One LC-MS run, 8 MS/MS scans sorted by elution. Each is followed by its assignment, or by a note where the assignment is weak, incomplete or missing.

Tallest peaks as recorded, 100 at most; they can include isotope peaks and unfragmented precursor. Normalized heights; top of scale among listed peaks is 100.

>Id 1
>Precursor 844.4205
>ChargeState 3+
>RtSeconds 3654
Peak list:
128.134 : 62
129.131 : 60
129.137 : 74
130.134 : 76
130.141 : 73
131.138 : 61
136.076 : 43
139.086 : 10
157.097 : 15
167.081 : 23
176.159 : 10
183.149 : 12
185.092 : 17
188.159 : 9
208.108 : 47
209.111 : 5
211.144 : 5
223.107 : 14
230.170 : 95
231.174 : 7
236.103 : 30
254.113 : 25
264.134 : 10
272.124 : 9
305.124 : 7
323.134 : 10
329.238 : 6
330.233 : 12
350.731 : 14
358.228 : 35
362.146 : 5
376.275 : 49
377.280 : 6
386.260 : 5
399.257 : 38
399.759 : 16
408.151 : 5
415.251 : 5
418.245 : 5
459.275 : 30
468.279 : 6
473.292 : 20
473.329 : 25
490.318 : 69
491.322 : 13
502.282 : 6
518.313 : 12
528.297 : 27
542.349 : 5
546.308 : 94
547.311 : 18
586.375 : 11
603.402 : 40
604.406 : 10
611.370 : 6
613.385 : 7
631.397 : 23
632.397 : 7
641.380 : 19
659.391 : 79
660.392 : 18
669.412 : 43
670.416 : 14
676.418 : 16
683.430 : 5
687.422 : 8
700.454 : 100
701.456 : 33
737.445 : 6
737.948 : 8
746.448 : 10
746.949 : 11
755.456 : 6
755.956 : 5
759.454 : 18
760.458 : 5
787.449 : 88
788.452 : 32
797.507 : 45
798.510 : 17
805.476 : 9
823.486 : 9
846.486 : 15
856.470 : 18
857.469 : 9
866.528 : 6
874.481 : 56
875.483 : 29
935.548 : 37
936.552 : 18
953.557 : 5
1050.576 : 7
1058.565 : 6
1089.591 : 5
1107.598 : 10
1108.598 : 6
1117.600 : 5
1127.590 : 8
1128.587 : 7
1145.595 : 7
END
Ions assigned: 376.275 y1 | 490.318 y2 | 603.402 y3 | 700.454 y4 | 350.731 y4^2 | 797.507 y5 | 399.257 y5^2 | 358.228 b1 | 459.275 b2 | 546.308 b3 | 659.391 b4 | 787.449 b5 | 874.481 b6 | 1058.565 b8 | 1145.595 b9 | 473.292 y2-17 | 586.375 y3-17 | 683.430 y4-17 | 866.528 y6-98 | 953.557 y7-98 | 528.297 b3-18 | 641.380 b4-18 | 856.470 b6-18 | 1127.590 b9-18 | 330.233 a1 | 518.313 a3 | 631.397 a4 | 759.454 a5 | 846.486 a6 | 1117.600 a9 | 157.097 SP-28 internal | 167.081 SP-18 internal | 183.149 PL-28 internal | 185.092 SP internal | 211.144 PL internal | 254.113 SPS-18 internal | 272.124 SPS internal | 136.076 imm Y | 230.170 tag ion | 128.134 tag reporter | 129.131 tag reporter | 129.137 tag reporter | 130.134 tag reporter | 130.141 tag reporter | 131.138 tag reporter | 231.174 tag ion 13C | 377.280 y1 13C | 399.759 y5^2 13C | 491.322 y2 13C | 547.311 b3 13C | 604.406 y3 13C | 632.397 a4 13C | 660.392 b4 13C | 701.456 y4 13C | 760.458 a5 13C | 788.452 b5 13C | 798.510 y5 13C | 857.469 b6-18 13C | 875.483 b6 13C | 1128.587 b9-18 13C
Sequence: [TMT6plex]-QTSIQSPSSYGNSS[Phospho]PPLNK[TMT6plex] via the M+1 peak
Conf.: 85%
Alternatives: [TMT6plex]-QTSIQSPSSYGNS[Phospho]SPPLNK[TMT6plex] via the M+1 peak, probability 5%
The doubt is over which residue is modified.
Chemical formula: C100[13C]8H175N26[15N]2O39P
Neutral mass: 2530.240 Da (M+1 peak)

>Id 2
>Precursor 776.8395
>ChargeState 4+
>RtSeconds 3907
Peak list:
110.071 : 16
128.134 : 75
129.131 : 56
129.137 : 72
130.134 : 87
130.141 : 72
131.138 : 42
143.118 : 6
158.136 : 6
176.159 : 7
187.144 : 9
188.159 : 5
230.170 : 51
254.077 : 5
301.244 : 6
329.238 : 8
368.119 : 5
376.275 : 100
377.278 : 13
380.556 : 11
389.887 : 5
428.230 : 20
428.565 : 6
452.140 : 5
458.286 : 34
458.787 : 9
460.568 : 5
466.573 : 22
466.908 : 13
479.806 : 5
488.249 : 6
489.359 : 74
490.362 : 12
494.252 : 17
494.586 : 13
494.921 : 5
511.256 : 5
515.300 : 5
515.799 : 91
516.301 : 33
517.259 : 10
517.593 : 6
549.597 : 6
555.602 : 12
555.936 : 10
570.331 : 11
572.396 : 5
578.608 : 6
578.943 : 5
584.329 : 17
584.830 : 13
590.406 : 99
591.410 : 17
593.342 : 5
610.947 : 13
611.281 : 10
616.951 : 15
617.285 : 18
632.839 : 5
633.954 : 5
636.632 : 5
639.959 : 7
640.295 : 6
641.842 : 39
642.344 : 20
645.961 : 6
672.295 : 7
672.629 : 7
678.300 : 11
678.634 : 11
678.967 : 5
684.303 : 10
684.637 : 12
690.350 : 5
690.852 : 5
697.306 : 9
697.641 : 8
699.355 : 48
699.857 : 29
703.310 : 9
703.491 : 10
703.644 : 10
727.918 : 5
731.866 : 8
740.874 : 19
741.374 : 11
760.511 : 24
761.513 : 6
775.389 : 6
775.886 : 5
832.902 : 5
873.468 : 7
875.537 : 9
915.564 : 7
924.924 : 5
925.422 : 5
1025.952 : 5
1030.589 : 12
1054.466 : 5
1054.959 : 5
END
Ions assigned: 376.275 y1 | 489.359 y2 | 590.406 y3 | 703.491 y4 | 760.511 y5 | 875.537 y6 | 329.238 b1 | 915.564 b5 | 458.286 b5^2 | 1030.589 b6 | 515.799 b6^2 | 584.329 b7^2 | 389.887 b7^3 | 641.842 b8^2 | 428.230 b8^3 | 699.355 b9^2 | 466.573 b9^3 | 572.396 y3-18 | 632.839 b8-18^2 | 690.350 b9-18^2 | 740.874 b10-98^2 | 301.244 a1 | 368.119 DDH internal | 110.071 imm H | 230.170 tag ion | 128.134 tag reporter | 129.131 tag reporter | 129.137 tag reporter | 130.134 tag reporter | 130.141 tag reporter | 131.138 tag reporter | 377.278 y1 13C | 428.565 b8^3 13C | 458.787 b5^2 13C | 466.908 b9^3 13C | 490.362 y2 13C | 516.301 b6^2 13C | 584.830 b7^2 13C | 591.410 y3 13C | 642.344 b8^2 13C | 690.852 b9-18^2 13C | 699.857 b9^2 13C | 741.374 b10-98^2 13C | 761.513 y5 13C
Sequence: [TMT6plex]-VK[TMT6plex]GGDDHDDT[Phospho]S[Phospho]DS[Phospho]DSDGLTLK[TMT6plex]
Conf.: 80%
Alternatives: [TMT6plex]-VK[TMT6plex]GGDDHDDT[Phospho]SDS[Phospho]DS[Phospho]DGLTLK[TMT6plex], probability 10%; [TMT6plex]-VK[TMT6plex]GGDDHDDT[Phospho]S[Phospho]DSDS[Phospho]DGLTLK[TMT6plex], probability 5%
The doubt is over which residue is modified.
Neutral mass: 3103.329 Da

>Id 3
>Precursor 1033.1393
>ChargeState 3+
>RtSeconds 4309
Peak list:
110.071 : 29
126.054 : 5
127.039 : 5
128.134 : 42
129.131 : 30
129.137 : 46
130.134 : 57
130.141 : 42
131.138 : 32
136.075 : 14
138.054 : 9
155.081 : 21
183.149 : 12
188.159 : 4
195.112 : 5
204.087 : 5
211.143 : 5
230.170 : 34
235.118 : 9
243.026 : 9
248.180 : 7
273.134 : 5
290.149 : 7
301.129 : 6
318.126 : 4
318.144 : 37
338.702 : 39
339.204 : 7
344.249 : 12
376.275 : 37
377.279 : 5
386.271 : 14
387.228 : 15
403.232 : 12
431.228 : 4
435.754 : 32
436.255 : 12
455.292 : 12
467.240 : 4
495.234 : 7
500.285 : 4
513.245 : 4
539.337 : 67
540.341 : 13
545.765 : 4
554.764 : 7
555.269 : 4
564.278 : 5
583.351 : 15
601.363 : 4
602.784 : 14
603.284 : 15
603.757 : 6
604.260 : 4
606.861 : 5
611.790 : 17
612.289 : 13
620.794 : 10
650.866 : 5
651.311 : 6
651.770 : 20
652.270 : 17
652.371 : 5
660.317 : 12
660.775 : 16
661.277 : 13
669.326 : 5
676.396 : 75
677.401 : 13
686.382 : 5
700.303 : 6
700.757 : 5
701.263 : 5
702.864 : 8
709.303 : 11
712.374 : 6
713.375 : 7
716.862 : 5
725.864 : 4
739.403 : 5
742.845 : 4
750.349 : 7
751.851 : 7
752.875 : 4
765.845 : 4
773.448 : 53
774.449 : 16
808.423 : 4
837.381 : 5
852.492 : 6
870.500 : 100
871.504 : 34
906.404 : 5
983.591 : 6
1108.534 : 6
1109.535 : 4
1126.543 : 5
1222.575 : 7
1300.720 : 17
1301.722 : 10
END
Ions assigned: 376.275 y1 | 539.337 y2 | 676.396 y3 | 338.702 y3^2 | 773.448 y4 | 387.228 y4^2 | 870.500 y5 | 435.754 y5^2 | 983.591 y6 | 1300.720 y9 | 650.866 y9^2 | 686.382 y10^2 | 386.271 b1 | 455.292 b2-98 | 583.351 b3-98 | 750.349 b4-18 | 837.381 b5-98 | 155.081 PG internal | 183.149 PL-28 internal | 195.112 PP internal | 211.143 PL internal | 235.118 PH internal | 273.134 HY-28 internal | 301.129 HY internal | 318.144 PGY internal | 339.204 LAPG internal | 431.228 PGYL internal | 436.255 PLAPG internal | 495.234 PPHY internal | 110.071 imm H | 136.075 imm Y | 230.170 tag ion | 128.134 tag reporter | 129.131 tag reporter | 129.137 tag reporter | 130.134 tag reporter | 130.141 tag reporter | 131.138 tag reporter | 377.279 y1 13C | 540.341 y2 13C | 677.401 y3 13C | 774.449 y4 13C | 871.504 y5 13C | 1301.722 y9 13C
Sequence: [TMT6plex]-RS[Phospho]QSS[Phospho]S[Phospho]QGDNPLAPGYLPPHYK[TMT6plex]
Conf.: 55%
Alternatives: [TMT6plex]-RS[Phospho]QS[Phospho]SS[Phospho]QGDNPLAPGYLPPHYK[TMT6plex], probability 10%; [TMT6plex]-RSQS[Phospho]S[Phospho]S[Phospho]QGDNPLAPGYLPPHYK[TMT6plex], probability 5%; something else, probability 30%
The doubt is over which residue is modified.
Neutral mass: 3096.396 Da

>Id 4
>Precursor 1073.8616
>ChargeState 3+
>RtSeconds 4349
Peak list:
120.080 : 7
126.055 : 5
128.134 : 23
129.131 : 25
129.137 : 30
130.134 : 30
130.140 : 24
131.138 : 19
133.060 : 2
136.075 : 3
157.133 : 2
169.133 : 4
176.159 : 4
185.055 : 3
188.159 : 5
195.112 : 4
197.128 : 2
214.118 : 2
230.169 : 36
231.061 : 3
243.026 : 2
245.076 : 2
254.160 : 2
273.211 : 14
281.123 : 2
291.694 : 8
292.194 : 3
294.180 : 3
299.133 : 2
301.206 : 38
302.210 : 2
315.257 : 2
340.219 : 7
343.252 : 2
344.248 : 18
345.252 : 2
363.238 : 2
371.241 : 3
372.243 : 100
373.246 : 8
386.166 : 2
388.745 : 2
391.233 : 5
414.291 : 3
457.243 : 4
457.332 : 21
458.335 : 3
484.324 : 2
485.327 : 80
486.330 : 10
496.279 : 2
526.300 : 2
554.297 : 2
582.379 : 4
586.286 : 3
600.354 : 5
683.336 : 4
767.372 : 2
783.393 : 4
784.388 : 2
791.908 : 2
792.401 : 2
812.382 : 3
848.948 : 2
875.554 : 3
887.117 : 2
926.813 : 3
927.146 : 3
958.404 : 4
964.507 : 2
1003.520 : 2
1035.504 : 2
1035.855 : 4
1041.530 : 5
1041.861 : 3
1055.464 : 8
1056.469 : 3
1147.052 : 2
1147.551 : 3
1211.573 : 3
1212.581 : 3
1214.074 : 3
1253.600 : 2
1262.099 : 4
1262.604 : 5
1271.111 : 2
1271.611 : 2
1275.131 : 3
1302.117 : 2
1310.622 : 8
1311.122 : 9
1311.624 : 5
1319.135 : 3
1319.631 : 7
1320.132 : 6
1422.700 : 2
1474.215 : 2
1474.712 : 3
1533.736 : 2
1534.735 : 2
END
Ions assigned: 133.060 y1 | 301.206 b1 | 372.243 b2 | 485.327 b3 | 582.379 b4 | 875.554 b7 | 791.908 y15-98^2 | 1319.135 y24-98^2 | 273.211 a1 | 344.248 a2 | 457.332 a3 | 169.133 PV-28 internal | 195.112 PP internal | 197.128 PV internal | 254.160 RP internal | 281.123 PSN-18 internal | 294.180 PPV internal | 299.133 PSN internal | 386.166 PSNS internal | 391.233 PPPV internal | 457.243 PPVY internal | 554.297 PPPVY internal | 586.286 PPVYE internal | 683.336 PPPVYE internal | 120.080 imm F | 136.075 imm Y | 230.169 tag ion | 128.134 tag reporter | 129.131 tag reporter | 129.137 tag reporter | 130.134 tag reporter | 130.140 tag reporter | 131.138 tag reporter | 302.210 b1 13C | 345.252 a2 13C | 373.246 b2 13C | 458.335 a3 13C | 486.330 b3 13C | 1319.631 y24-98^2 13C | 1320.132 y24-98^2 13C2
Sequence: [TMT6plex]-AAIPPPVYEEQDRPRS[Phospho]PTGPSNSFLAN
Conf.: 45%
Alternatives: [TMT6plex]-AAIPPPVYEEQDRPRSPTGPSNS[Phospho]FLAN, probability 20%; [TMT6plex]-AAIPPPVYEEQDRPRSPTGPS[Phospho]NSFLAN, probability 15%; [TMT6plex]-AAIPPPVYEEQDRPRSPT[Phospho]GPSNSFLAN, probability 5%
The doubt is over which residue is modified.
Neutral mass: 3218.563 Da

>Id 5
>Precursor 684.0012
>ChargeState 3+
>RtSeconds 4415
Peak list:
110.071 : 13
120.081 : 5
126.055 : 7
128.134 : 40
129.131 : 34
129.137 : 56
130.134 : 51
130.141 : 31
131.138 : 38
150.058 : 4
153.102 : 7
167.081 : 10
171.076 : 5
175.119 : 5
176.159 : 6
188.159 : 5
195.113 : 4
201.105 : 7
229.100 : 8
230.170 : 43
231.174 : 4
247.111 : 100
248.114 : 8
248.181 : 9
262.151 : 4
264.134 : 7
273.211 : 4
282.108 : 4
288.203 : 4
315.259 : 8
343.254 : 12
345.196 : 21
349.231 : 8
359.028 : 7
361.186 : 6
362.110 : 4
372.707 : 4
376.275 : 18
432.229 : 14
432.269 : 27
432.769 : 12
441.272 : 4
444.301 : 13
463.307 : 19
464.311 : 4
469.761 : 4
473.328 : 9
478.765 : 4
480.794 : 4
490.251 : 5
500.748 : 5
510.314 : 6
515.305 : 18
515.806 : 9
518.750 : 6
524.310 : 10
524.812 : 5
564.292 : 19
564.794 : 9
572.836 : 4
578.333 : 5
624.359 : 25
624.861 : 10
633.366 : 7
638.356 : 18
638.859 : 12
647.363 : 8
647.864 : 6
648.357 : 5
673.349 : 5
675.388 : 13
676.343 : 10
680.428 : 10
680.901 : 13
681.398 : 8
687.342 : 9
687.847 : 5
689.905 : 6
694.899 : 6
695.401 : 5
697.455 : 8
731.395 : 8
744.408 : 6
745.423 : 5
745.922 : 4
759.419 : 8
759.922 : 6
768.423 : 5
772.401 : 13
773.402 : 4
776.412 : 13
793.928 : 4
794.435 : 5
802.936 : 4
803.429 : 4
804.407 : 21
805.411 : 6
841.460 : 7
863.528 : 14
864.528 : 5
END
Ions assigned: 150.058 y1 | 247.111 y2 | 343.254 b1 | 444.301 b2 | 697.455 b4 | 349.231 b4^2 | 687.342 b10^2 | 229.100 y2-18 | 680.428 b4-17 | 863.528 b6-98 | 432.269 b6-98^2 | 480.794 b7-98^2 | 524.310 b8-98^2 | 564.292 b8-18^2 | 572.836 b9-98^2 | 638.356 b10-98^2 | 694.899 b11-98^2 | 759.419 b12-98^2 | 802.936 b13-98^2 | 315.259 a1 | 362.110 PS[Phospho]P internal | 230.170 tag ion | 128.134 tag reporter | 129.131 tag reporter | 129.137 tag reporter | 130.134 tag reporter | 130.141 tag reporter | 131.138 tag reporter | 231.174 tag ion 13C | 248.114 y2 13C | 432.769 b6-98^2 13C | 524.812 b8-98^2 13C | 564.794 b8-18^2 13C | 638.859 b10-98^2 13C | 687.847 b10^2 13C | 695.401 b11-98^2 13C | 759.922 b12-98^2 13C | 864.528 b6-98 13C
Sequence: [TMT6plex]-LTPRPS[Phospho]PSPMIESTPM
Conf.: 95%
Chemical formula: C83[13C]4H146N20[15N]O29PS2
Neutral mass: 2048.982 Da

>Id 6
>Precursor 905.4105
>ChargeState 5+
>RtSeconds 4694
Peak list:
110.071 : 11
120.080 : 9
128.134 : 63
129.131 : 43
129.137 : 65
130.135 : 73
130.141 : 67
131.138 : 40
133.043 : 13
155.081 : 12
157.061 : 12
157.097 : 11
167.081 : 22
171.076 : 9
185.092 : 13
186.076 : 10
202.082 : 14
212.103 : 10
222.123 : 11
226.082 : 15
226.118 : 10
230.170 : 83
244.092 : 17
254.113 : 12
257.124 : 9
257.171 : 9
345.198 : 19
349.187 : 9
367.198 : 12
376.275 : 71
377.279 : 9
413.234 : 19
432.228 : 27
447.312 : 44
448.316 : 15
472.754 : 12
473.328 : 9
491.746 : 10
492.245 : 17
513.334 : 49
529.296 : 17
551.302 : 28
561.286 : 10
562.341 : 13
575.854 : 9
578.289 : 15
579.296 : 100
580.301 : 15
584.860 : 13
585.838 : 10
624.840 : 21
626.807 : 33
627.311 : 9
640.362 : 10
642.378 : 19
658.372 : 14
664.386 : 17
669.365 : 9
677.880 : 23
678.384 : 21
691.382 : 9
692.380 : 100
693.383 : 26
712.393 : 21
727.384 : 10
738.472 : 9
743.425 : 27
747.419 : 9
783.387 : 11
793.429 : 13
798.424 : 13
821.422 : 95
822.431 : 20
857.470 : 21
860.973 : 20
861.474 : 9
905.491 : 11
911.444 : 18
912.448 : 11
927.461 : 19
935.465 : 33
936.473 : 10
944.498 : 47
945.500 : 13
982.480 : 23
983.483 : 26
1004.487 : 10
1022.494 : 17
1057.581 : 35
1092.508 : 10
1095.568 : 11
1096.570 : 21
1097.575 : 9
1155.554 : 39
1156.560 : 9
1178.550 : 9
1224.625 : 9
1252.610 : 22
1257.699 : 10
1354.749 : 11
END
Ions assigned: 376.275 y1 | 513.334 y2 | 257.171 y2^2 | 642.378 y3 | 743.425 y4 | 857.470 y5 | 944.498 y6 | 472.754 y6^2 | 1057.581 y7 | 529.296 y7^2 | 585.838 y8^2 | 1257.699 y9 | 1354.749 y10 | 677.880 y10^2 | 345.198 b1 | 432.228 b2 | 579.296 b3 | 692.380 b4 | 821.422 b5 | 935.465 b6 | 1022.494 b7 | 669.365 y10-17^2 | 712.393 y11-98^2 | 860.973 y14-98^2 | 561.286 b3-18 | 1004.487 b7-18 | 1092.508 b8-17 | 1178.550 b9-18 | 551.302 a3 | 664.386 a4 | 793.429 a5 | 157.097 SP-28 internal | 167.081 SP-18 internal | 185.092 SP internal | 202.082 NS internal | 212.103 PN internal | 226.082 EN-18 internal | 244.092 EN internal | 110.071 imm H | 120.080 imm F | 133.043 imm C(cam) | 230.170 tag ion | 128.134 tag reporter | 129.131 tag reporter | 129.137 tag reporter | 130.135 tag reporter | 130.141 tag reporter | 131.138 tag reporter | 377.279 y1 13C | 580.301 b3 13C | 678.384 y10^2 13C | 693.383 b4 13C | 822.431 b5 13C | 861.474 y14-98^2 13C | 936.473 b6 13C | 945.500 y6 13C
Sequence: [TMT6plex]-DSFIENSSSNC[Carbamidomethyl]TS[Phospho]GS[Phospho]SK[TMT6plex]PNSPSIS[Phospho]PSILSNTEHK[TMT6plex]
Conf.: 40%
Alternatives: [TMT6plex]-DSFIENSSSNC[Carbamidomethyl]T[Phospho]S[Phospho]GSSK[TMT6plex]PNSPSIS[Phospho]PSILSNTEHK[TMT6plex], probability 25%; [TMT6plex]-DSFIENSSSNC[Carbamidomethyl]T[Phospho]SGS[Phospho]SK[TMT6plex]PNSPSIS[Phospho]PSILSNTEHK[TMT6plex], probability 25%
The doubt is over which residue is modified.
Neutral mass: 4522.016 Da

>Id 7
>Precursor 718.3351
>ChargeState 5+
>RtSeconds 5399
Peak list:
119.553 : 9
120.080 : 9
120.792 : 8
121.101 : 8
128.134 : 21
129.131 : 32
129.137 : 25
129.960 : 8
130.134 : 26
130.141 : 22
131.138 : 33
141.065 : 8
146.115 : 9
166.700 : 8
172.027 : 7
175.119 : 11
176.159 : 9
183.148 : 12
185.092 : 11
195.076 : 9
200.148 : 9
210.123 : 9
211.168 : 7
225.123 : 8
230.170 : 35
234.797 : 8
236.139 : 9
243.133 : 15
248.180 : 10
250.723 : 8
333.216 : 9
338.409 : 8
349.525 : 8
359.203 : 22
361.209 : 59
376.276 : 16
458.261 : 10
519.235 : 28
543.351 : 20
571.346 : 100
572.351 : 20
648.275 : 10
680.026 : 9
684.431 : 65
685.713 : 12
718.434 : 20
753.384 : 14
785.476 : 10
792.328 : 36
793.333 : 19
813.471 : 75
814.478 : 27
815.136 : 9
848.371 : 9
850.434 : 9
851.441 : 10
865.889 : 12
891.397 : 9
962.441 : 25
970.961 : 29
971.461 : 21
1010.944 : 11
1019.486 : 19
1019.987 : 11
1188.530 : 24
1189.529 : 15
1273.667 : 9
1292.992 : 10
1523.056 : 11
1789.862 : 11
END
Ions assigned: 175.119 y1 | 359.203 y3 | 519.235 y4 | 648.275 y5 | 792.328 y7 | 891.397 y8 | 962.441 y9 | 1188.530 y11 | 361.209 b1 | 458.261 b2 | 571.346 b3 | 684.431 b4 | 813.471 b5 | 865.889 y16-98^2 | 970.961 y18-98^2 | 1010.944 y18-18^2 | 1019.486 y19-98^2 | 333.216 a1 | 543.351 a3 | 785.476 a5 | 185.092 PS internal | 225.123 LE-18 internal | 243.133 LE internal | 230.170 tag ion | 128.134 tag reporter | 129.131 tag reporter | 129.137 tag reporter | 130.134 tag reporter | 130.141 tag reporter | 131.138 tag reporter | 572.351 b3 13C | 793.333 y7 13C | 814.478 b5 13C | 971.461 y18-98^2 13C | 1019.987 y19-98^2 13C | 1189.529 y11 13C
Sequence: [TMT6plex]-MPLLELGGETT[Phospho]PPLSTERS[Phospho]PEAVGSEC[Carbamidomethyl]PSR via the M+1 peak
Conf.: 55%
Alternatives: [TMT6plex]-MPLLELGGETT[Phospho]PPLS[Phospho]TERSPEAVGSEC[Carbamidomethyl]PSR via the M+1 peak, probability 15%; [TMT6plex]-MPLLELGGET[Phospho]TPPLSTERS[Phospho]PEAVGSEC[Carbamidomethyl]PSR via the M+1 peak, probability 15%; [TMT6plex]-MPLLELGGETT[Phospho]PPLST[Phospho]ERSPEAVGSEC[Carbamidomethyl]PSR via the M+1 peak, probability 10%
The doubt is over which residue is modified.
Neutral mass: 3586.639 Da (M+1 peak)

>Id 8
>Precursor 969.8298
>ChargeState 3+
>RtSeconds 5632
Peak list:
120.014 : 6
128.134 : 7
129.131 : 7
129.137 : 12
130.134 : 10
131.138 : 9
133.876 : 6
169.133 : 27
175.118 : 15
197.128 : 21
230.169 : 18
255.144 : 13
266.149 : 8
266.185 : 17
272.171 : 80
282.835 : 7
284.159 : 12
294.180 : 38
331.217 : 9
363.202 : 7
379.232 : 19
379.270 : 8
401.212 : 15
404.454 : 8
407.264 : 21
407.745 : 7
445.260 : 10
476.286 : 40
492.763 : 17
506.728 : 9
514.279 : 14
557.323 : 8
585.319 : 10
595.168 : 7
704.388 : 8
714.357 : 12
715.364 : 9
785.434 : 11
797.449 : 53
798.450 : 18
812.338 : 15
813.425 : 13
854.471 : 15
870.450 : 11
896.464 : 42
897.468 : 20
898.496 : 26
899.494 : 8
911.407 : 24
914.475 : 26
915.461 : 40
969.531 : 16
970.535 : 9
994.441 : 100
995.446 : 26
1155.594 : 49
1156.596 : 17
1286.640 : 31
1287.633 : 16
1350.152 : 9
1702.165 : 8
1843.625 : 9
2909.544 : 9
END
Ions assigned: 175.118 y1 | 272.171 y2 | 401.212 y3 | 797.449 y7 | 898.496 y8 | 1155.594 y11 | 331.217 b1 | 445.260 b2 | 812.338 b5 | 911.407 b6 | 255.144 y2-17 | 514.279 b3-98 | 585.319 b4-98 | 714.357 b5-98 | 813.425 b6-98 | 914.475 b7-98 | 994.441 b7-18 | 169.133 PV-28 internal | 197.128 PV internal | 266.149 PVS-18 internal | 284.159 PVS internal | 294.180 PPV internal | 407.264 PPVL internal | 230.169 tag ion | 128.134 tag reporter | 129.131 tag reporter | 129.137 tag reporter | 130.134 tag reporter | 131.138 tag reporter | 715.364 b5-98 13C | 798.450 y7 13C | 899.494 y8 13C | 995.446 b7-18 13C | 1156.596 y11 13C
Sequence: [TMT6plex]-TNS[Phospho]AEVTPPVLSVM[Oxidation]GEATPVSIEPR via the M+1 peak
Conf.: 90%
Chemical formula: C119[13C]4H206N30[15N]O45PS
Neutral mass: 2906.468 Da (M+1 peak)

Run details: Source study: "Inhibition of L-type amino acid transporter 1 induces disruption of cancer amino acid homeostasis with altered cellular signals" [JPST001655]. The sample analysed here came from Homo sapiens. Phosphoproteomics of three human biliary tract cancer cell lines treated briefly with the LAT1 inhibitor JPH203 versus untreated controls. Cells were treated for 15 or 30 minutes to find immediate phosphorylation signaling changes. The proteins were cleaved with trypsin. Note that the instrument was Q Exactive.